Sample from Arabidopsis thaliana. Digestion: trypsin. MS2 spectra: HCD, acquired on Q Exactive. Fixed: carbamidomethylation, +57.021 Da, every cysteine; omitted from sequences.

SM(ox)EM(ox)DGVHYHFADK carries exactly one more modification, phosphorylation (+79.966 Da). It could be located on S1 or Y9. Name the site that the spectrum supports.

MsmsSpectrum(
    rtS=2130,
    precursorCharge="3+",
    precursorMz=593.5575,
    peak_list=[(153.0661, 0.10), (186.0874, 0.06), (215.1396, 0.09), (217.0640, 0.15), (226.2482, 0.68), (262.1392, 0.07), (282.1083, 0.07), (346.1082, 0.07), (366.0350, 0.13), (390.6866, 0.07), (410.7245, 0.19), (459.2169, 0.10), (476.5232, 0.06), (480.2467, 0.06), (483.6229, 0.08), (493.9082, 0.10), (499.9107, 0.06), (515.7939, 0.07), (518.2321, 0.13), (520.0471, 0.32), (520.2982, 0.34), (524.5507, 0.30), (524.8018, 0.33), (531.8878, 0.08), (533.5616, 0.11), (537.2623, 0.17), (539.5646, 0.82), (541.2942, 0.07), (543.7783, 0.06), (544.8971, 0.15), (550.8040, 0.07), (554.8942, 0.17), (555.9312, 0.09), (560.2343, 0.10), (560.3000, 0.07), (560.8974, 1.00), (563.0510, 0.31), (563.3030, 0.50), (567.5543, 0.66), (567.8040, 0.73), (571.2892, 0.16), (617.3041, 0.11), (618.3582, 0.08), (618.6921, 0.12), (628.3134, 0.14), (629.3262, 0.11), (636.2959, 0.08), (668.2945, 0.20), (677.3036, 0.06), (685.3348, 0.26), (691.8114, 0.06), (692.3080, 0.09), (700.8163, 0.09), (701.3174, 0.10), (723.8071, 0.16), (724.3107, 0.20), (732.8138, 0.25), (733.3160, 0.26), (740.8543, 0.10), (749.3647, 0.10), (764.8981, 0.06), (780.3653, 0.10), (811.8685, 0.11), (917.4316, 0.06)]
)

S(ph)M(ox)EM(ox)DGVHYHFADK, with S1 as the site. The ions y9 2+ at 537.2623, y11 2+ at 668.2945 and y12 2+ at 732.8138 fit S1 and not Y9.

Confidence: very high, 99%
Annotated peaks:
mz,ion
217.0640,b2-H3PO4
262.1392,y2
346.1082,b3-H3PO4
390.6866,y6 2+
459.2169,y7 2+
480.2467,y4
537.2623,y9 2+
560.8974,p-H3PO4 3+
617.3041,y5
636.2959,y11-CH4SO 2+
668.2945,y11 2+
700.8163,y12-CH4SO 2+
701.3174,y12-CH4SO 2+ isotope
723.8071,y12-H2O 2+
724.3107,y12-NH3 2+
732.8138,y12 2+
733.3160,y12 2+ isotope
780.3653,y6
917.4316,y7